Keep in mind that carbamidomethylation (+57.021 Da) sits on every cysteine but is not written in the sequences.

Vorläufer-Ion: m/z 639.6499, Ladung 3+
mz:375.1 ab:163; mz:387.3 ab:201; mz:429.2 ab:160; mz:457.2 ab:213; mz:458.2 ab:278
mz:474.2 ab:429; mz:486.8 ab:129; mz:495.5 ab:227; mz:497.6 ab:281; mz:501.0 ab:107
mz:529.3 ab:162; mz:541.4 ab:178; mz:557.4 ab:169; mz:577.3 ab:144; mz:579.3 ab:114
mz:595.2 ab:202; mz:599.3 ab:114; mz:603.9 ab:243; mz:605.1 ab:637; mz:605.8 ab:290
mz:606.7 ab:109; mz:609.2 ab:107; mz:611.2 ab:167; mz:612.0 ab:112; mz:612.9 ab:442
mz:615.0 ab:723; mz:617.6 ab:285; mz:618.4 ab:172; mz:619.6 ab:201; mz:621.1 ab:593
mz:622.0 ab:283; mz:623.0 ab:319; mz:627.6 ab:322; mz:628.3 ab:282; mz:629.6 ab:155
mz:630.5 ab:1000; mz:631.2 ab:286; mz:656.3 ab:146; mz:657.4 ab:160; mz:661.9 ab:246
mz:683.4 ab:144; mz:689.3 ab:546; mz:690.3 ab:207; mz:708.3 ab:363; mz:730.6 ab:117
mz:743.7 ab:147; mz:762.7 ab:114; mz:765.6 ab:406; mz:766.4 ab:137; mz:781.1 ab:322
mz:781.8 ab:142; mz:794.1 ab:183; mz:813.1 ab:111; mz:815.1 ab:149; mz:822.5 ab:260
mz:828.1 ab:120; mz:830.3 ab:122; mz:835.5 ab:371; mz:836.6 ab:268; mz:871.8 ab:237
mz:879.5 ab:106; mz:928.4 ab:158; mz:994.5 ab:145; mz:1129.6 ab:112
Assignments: y3 at 387.3, y4 at 458.2, y9^2+ at 495.5, y5 at 529.3, b6-H2O or y10^2+ at 577.3, b6 at 595.2, y11^2+ at 605.1, b12^2+ at 615.0, y12^2+ at 661.9, y6 at 689.3, b7 at 708.3, b14^2+ at 730.6, y13^2+ at 743.7, b15^2+ or b8 at 765.6, y14^2+ at 794.1, b16^2+ at 822.5, b17^2+ at 871.8, b9 at 928.4, b11 at 1129.6
Interpretation: AAGMTYIGYSNVCAALVR
Certainty: 99%
Modified residues: only the fixed ones
Molecular formula: C83H133N23O25S2
Monoisotopic mass: 1915.9284 Da
Share of listed intensity explained: 34%
Cleavages seen: 12 of 17
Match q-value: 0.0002
Order taken from the database: A1-M4, G8-Y9, S10-N11

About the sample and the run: The digest was prepared with trypsin. Note that fragmentation was by CID. Expect fragment mass errors of up to 0.5 m/z.